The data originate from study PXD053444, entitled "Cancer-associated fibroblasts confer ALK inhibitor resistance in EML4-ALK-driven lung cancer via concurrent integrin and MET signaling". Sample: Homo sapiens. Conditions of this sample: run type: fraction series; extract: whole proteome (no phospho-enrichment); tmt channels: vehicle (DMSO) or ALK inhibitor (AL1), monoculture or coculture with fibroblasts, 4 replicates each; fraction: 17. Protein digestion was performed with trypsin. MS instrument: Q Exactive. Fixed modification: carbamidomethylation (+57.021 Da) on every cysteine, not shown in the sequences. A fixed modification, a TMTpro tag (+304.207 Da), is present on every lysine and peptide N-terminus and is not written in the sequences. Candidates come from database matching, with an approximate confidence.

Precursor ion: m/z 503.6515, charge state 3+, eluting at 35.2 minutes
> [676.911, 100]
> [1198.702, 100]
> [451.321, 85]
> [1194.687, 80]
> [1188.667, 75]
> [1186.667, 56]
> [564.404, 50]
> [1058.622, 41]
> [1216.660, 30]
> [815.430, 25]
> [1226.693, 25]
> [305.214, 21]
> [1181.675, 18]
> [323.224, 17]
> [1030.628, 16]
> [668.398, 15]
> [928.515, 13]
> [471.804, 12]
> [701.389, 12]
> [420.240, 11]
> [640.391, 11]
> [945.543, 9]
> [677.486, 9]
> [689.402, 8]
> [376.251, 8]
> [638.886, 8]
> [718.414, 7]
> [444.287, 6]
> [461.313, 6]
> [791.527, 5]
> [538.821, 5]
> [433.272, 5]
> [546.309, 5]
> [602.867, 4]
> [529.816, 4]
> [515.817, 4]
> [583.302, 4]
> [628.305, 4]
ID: RQENLLK 98%
Molecular formula: C54[13C]14H119N15[15N]4O18; Monoisotopic mass: 1507.9332 Da; Precursor error: -0.3 ppm; Cleavages seen: 5 of 6; Taxon: Homo sapiens; Measured neutral mass: 1507.933 Da; Stretches of unproven order: Q2-E3
Marked peaks: {"305.214": "cleaved tag", "451.321": "y1", "461.313": "b1", "515.817": "y6-18^2", "529.816": "b6^2", "564.404": "y2", "677.486": "y3", "701.389": "b3-17", "718.414": "b3", "791.527": "y4", "815.430": "b4-17", "928.515": "b5-17", "945.543": "b5", "1030.628": "y6-18", "1058.622": "b6"}